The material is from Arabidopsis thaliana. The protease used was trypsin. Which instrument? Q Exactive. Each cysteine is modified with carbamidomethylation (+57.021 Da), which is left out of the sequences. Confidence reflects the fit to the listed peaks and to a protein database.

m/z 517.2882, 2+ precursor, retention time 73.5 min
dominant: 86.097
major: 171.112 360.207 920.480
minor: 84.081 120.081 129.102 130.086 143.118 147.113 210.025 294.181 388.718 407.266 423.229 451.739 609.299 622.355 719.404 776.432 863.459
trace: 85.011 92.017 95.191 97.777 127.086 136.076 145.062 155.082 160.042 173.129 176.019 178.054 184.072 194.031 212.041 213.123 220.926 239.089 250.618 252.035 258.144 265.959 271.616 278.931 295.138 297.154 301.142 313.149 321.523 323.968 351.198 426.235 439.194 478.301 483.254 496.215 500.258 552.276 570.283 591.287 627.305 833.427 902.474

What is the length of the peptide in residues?
Length: 11 residues.

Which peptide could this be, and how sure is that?
IGSGPGSAIFK
ID confidence: 99%

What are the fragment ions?
84.081 immonium K-NH3, 86.097 immonium L/I, 120.081 immonium F, 127.086 internal GP-CO, 129.102 y1-H2O, 130.086 y1-NH3, 143.118 a2, 145.062 internal GS, 147.113 y1, 155.082 internal GP, 171.112 b2, 258.144 b3, 294.181 y2, 297.154 b4-H2O, 313.149 internal PGSA, 351.198 y7-H2O²⁺, 360.207 y7²⁺, 388.718 y8²⁺, 407.266 y3, 423.229 y9-H2O²⁺, 426.235 internal PGSAI, 451.739 y10-H2O²⁺, 478.301 y4, 609.299 b8-H2O, 622.355 y6, 627.305 b8, 719.404 y7, 776.432 y8, 863.459 y9, 902.474 y10-H2O, 920.480 y10

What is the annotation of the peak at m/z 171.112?
Ion: b2. m/z: 171.112. Corresponds to the first 2 residues (IG), charge 1+.

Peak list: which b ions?
b2, b3 and b8.

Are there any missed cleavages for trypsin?
Zero.